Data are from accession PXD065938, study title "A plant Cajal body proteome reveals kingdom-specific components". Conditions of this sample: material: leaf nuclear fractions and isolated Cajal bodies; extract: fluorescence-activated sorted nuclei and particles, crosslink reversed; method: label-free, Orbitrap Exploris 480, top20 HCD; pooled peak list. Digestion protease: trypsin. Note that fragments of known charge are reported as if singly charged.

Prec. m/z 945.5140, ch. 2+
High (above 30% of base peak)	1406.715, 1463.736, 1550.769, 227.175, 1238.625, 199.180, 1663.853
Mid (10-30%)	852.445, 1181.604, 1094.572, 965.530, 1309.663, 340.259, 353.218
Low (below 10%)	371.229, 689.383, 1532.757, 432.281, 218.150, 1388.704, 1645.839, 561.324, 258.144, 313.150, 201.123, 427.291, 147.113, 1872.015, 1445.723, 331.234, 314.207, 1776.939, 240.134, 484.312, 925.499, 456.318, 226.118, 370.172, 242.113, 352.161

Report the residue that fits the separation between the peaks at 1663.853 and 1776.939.
The residue matching the gap of 113.086 is leucine or isoleucine (L/I), residue mass 113.084.

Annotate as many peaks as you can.
147.113  y1
218.150  y2
331.234  y3
432.281  y4
561.324  y5
689.383  y6
852.445  y7
965.530  y8
1094.572  y9
1181.604  y10
1238.625  y11
1309.663  y12
1406.715  y13
1463.736  y14
1550.769  y15
1663.853  y16
1776.939  y17
227.175  b2
340.259  b3
427.291  b4
484.312  b5
925.499  b10
201.123  y2-NH3
314.207  y3-NH3
1388.704  y13-H2O
1445.723  y14-H2O
1532.757  y15-H2O
1645.839  y16-H2O
199.180  a2
456.318  a5
226.118  internal-GPA
240.134  internal-LSG-H2O
242.113  internal-SGP
258.144  internal-LSG
313.150  internal-SGPA
371.229  internal-LLSG

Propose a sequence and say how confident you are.
1) ILLSGPAGSEIYQETLAK (very high)

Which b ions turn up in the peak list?
b2, b3, b4, b5 and b10.

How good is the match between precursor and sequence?
The computed m/z is 945.5146; the error is therefore -0.6 ppm.